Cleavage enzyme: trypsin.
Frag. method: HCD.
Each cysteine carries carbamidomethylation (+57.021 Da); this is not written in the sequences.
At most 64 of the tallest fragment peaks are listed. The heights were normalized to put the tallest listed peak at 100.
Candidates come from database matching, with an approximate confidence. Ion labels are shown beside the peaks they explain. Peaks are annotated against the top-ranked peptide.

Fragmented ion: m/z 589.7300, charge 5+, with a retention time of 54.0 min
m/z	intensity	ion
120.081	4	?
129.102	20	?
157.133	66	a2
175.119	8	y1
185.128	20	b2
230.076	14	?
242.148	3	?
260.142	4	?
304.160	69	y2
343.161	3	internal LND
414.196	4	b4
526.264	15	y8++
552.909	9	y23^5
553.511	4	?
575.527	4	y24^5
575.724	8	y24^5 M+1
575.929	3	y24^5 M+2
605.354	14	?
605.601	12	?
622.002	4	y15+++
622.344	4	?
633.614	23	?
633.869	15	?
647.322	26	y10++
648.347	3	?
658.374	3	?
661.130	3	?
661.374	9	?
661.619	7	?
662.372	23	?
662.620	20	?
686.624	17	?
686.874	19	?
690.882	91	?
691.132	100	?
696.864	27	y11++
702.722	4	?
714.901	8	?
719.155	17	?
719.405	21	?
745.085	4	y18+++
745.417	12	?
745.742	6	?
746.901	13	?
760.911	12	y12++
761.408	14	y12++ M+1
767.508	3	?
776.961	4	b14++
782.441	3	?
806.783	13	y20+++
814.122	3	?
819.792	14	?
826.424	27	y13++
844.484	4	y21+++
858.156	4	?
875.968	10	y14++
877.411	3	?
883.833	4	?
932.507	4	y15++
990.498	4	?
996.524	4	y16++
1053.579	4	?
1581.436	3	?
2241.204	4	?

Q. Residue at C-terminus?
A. R, arginine.

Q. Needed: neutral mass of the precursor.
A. Taking the proton mass 1.00728 off the m/z and then multiplying by 5 gives 2943.614 Da.

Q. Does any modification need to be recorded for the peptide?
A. No, there is none to report.

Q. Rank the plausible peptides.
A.
1) ALNDLGKKIQLVMKVIEAYRNKDER (99%)